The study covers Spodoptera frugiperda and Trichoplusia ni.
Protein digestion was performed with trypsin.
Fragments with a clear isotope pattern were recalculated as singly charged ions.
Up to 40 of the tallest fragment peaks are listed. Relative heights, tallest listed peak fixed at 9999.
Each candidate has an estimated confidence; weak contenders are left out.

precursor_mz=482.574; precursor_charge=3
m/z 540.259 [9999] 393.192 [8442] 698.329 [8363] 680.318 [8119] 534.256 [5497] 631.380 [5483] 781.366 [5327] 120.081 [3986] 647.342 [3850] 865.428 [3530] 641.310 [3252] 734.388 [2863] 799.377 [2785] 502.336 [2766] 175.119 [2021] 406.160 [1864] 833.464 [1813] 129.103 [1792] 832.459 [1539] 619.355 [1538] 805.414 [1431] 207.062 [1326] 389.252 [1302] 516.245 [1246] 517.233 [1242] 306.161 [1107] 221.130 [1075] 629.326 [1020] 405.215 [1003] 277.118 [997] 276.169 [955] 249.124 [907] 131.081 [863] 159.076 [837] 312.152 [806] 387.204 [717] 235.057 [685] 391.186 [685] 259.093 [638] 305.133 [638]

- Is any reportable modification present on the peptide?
  No modifications to list.

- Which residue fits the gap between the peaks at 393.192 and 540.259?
  Gap of 147.067 observed, consistent with residue mass 147.068 for phenylalanine (F).

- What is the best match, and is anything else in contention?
  1. KFEEITGTFSMR: 99%

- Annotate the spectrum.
  120.08 (imm. F) | 131.08 (internal TG-CO) | 159.08 (internal TG) | 175.12 (y1) | 221.13 (internal TF-CO) | 249.12 (internal TF) | 259.09 (internal EE) | 276.17 (b2) | 277.12 (internal FE) | 306.16 (y2) | 312.15 (y5-H2O++) | 387.20 (b3-H2O) | 391.19 (y7-H2O++) | 393.19 (y3) | 405.22 (b3) | 406.16 (internal FEE) | 516.25 (b4-H2O) | 517.23 (b4-NH3) | 534.26 (b4) | 540.26 (y4) | 629.33 (b5-H2O) | 641.31 (y5) | 647.34 (b5) | 680.32 (y6-H2O) | 698.33 (y6) | 781.37 (y7-H2O) | 799.38 (y7) | 805.41 (b7)

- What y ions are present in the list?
  y1, y2, y3, y4, y5, y6 and y7.

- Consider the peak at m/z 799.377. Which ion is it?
  The peak at m/z 799.377 comes from y7, that is, the last 7 residues (TGTFSMR), charge 1+.